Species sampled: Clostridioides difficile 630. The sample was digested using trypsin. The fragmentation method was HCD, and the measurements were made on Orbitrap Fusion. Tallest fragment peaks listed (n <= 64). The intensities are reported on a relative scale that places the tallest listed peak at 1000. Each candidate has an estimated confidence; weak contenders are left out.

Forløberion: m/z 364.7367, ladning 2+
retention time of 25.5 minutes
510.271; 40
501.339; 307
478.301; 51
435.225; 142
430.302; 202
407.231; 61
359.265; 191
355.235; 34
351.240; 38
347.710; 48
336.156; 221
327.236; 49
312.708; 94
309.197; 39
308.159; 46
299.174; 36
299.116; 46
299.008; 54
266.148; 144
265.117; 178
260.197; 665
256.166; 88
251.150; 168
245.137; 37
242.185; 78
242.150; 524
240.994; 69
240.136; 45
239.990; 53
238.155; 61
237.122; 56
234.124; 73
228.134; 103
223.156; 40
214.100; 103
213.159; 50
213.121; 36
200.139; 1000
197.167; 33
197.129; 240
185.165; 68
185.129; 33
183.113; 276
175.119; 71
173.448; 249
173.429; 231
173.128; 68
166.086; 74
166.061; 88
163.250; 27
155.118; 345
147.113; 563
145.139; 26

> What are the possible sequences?
NIAAVLK
Confidence: 0.95
Other contenders: none

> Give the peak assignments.
147.113 (y1), 185.129 (internal-IA), 185.165 (internal-VL-CO), 200.139 (a2), 213.159 (internal-VL), 228.134 (b2), 242.150 (internal-AAV), 242.185 (y2-H2O), 256.166 (internal-IAA), 260.197 (y2), 299.174 (b3), 355.235 (internal-IAAV), 359.265 (y3), 430.302 (y4), 501.339 (y5)

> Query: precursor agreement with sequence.
By calculation the m/z is 364.7369, which means an error of -0.5 ppm.